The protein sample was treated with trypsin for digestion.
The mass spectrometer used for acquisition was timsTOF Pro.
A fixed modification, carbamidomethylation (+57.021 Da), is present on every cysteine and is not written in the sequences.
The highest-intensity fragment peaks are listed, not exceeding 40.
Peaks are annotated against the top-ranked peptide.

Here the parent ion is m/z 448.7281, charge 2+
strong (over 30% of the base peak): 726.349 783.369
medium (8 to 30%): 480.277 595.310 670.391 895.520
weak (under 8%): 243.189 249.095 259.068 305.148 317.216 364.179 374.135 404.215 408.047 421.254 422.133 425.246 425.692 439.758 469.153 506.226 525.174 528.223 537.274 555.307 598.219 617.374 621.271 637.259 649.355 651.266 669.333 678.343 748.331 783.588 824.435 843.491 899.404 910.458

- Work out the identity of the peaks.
  317.216 y_3 +GLK | 480.277 y_4 +Y | 595.310 y_5 +D | 726.349 y_6 +M | 783.369 y_7 +G | 637.259 b_6

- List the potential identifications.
  LGMDYGLK
Conf.: confident